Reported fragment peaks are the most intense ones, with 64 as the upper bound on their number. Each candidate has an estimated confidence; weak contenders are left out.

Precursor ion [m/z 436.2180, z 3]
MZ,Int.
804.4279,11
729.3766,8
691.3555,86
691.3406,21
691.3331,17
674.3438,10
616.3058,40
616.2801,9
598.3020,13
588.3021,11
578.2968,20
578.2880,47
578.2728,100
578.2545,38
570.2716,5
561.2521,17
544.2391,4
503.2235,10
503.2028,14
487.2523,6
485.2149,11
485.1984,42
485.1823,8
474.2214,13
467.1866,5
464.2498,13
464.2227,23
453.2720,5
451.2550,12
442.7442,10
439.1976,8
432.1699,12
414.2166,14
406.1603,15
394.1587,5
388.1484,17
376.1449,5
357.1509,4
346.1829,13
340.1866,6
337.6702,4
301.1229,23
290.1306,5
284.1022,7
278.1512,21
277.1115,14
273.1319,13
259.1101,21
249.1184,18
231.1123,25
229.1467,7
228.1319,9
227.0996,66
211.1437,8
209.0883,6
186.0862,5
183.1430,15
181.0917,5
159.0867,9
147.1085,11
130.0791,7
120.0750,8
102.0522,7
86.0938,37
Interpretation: EFEPLLNWMK
Match confidence: firm
Could also be: none
Calculated mass: 1305.6427 Da; Precursor mass error: -8.1 ppm; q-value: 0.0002; Organism: Homo sapiens; Measured neutral mass: 1305.632 Da; Stretches of unproven order: E1-E3, N7-W8, M9-K10
Labelled peaks:
86.0938: imm(L/I)
211.1437: PL internal
227.0996: EP internal
228.1319: LN internal
249.1184: a2
259.1101: b2-H2O
278.1512: y2
337.6702: y5-NH3^2
340.1866: EPL internal
346.1829: y5^2
388.1484: b3-H2O
406.1603: b3
432.1699: NWM internal
442.7442: y7-NH3^2
451.2550: y7^2
453.2720: EPLL internal
485.1984: b4-H2O
487.2523: FEPL internal
503.2235: b4
561.2521: y4-NH3
578.2728: y4
588.3021: a5
616.3058: b5
674.3438: y5-NH3
691.3555: y5
729.3766: b6
804.4279: y6

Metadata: Species of origin: Homo sapiens. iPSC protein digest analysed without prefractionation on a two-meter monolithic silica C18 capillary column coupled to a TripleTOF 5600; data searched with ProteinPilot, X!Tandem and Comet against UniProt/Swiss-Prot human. Sample conditions: strain: 414C2 induced pluripotent stem cell line; material: cells. The digesting enzyme was trypsin. Which instrument? TripleTOF 5600.